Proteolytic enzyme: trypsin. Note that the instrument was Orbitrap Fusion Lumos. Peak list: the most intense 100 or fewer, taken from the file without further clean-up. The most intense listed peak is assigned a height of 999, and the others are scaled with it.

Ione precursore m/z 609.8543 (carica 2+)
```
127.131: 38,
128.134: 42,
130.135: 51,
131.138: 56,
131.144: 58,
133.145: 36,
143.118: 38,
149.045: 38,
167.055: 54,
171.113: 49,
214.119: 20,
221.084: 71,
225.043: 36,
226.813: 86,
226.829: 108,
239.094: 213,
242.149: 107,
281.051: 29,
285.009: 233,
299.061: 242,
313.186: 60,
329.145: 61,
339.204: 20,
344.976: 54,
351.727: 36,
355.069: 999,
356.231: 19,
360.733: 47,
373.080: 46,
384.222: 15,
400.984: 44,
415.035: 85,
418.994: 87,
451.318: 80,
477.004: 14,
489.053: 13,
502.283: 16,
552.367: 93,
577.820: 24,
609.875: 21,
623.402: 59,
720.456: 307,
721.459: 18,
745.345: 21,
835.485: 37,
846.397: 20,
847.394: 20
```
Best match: AVAAADPATK(tmtpro)
Confidence in the match: 99%
Runners-up: none
PTMs: a TMTpro tag on K10
Precursor error: +0.0 ppm
Backbone bonds with an ion: 8 of 9
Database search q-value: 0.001
Residues whose order the peaks leave open: A1-V2
Assigned peaks: [(451.318, "y1"), (552.367, "y2"), (623.402, "y3"), (720.456, "y4"), (835.485, "y5"), (171.113, "b2"), (242.149, "b3"), (313.186, "b4"), (384.222, "b5"), (143.118, "a2"), (356.231, "a5"), (214.119, "AAA internal"), (329.145, "AAAD internal"), (127.131, "reporter ion"), (128.134, "reporter ion"), (130.135, "reporter ion"), (131.138, "reporter ion"), (131.144, "reporter ion"), (133.145, "reporter ion"), (721.459, "y4 iso1")]